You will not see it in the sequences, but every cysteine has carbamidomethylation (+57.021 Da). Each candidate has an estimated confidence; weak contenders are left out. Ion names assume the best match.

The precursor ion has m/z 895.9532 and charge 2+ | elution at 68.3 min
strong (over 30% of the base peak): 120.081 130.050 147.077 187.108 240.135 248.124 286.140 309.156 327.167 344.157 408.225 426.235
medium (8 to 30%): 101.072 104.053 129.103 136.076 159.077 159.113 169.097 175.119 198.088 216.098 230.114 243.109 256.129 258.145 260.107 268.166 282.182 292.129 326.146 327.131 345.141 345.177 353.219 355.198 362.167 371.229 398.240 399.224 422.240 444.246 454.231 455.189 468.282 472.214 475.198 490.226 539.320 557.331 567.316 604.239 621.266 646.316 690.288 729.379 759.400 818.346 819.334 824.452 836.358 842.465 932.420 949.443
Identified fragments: 147.077 -> y1, 248.124 -> y2, 362.167 -> y3, 490.226 -> y4, 621.266 -> y5, 836.358 -> y8, 949.443 -> y9, 159.077 -> b2, 258.145 -> b3, 345.177 -> b4, 444.246 -> b5, 557.331 -> b6, 729.379 -> b8, 842.465 -> b9, 130.050 -> y1-NH3, 230.114 -> y2-H2O, 344.157 -> y3-H2O, 345.141 -> y3-NH3, 472.214 -> y4-H2O, 604.239 -> y5-NH3, 818.346 -> y8-H2O, 819.334 -> y8-NH3, 932.420 -> y9-NH3, 240.135 -> b3-H2O, 327.167 -> b4-H2O, 426.235 -> b5-H2O, 539.320 -> b6-H2O, 824.452 -> b9-H2O, 159.113 -> internal-SV-CO, 169.097 -> internal-SV-H2O, 187.108 -> internal-SV, 198.088 -> internal-NT-H2O, 216.098 -> internal-NT, 243.109 -> internal-QN, 260.107 -> internal-MQ, 286.140 -> internal-LGD, 371.229 -> internal-ILGS, 399.224 -> internal-LGDI, 475.198 -> internal-MQNT, 101.072 -> imm Q, 104.053 -> imm M
Peptide: ASVSVLGDILGSAMQNTQ
Conf.: confident, 99%
Monoisotopic mass: 1789.8880 Da
Mass error: +2.1 ppm
Protein: Alpha-2-macroglobulin (A2M, P01023)
Position in protein: 946-963
Organism: Homo sapiens
Observed mass: 1789.892 Da
Order taken from the database: A1-S2, G7-D8, G11-A13

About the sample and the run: The sample derives from Homo sapiens. The sample: material: plasma; extract: strong anion exchange eluate, 0.4 M NaCl, chondroitinase ABC; method: Q Exactive, HCD. Fragmented using HCD.